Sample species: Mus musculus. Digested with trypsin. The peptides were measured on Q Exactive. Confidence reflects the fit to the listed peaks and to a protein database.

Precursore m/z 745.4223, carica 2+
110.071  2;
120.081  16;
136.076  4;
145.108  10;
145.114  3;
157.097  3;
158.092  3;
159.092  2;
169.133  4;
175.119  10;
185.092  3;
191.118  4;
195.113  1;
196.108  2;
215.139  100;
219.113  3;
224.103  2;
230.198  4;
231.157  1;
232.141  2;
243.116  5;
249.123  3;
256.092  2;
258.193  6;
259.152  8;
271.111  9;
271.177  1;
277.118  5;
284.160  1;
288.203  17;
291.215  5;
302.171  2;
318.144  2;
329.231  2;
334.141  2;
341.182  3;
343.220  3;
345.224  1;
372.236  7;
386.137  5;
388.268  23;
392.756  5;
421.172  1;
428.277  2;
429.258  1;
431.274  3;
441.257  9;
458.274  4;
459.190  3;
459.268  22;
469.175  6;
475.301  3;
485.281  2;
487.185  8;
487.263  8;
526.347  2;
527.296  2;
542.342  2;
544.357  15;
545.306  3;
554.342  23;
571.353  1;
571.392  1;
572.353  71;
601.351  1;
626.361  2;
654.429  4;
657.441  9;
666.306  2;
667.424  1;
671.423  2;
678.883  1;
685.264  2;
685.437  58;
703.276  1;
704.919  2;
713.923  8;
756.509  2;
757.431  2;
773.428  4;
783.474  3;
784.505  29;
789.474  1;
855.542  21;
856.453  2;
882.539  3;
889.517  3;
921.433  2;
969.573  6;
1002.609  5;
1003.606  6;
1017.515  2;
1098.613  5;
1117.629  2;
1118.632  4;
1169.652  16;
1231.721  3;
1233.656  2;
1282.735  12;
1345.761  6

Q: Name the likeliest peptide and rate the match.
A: [+144.1021]-LGGSLIVAFEGSPV (99%)

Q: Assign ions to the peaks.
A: imm(F) at 120.081 | intact tag at 145.108 | int SP-28 at 157.097 | int SP at 185.092 | int AF-28 at 191.118 | y2 at 215.139 | int AF at 219.113 | a1 at 230.198 | int FE-28 at 249.123 | b1 at 258.193 | int FE at 277.118 | y3-18 at 284.160 | y3 at 302.171 | int FEG at 334.141 | y4-18 at 341.182 | b3 at 372.236 | int FEGS at 421.172 | a4 at 431.274 | b4-18 at 441.257 | b4 at 459.268 | a5 at 544.357 | b5-18 at 554.342 | b5 at 572.353 | a6 at 657.441 | b6-18 at 667.424 | b6 at 685.437 | a7 at 756.509 | b7 at 784.505 | b8 at 855.542 | b9 at 1002.609

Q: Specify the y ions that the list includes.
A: y2 and y3.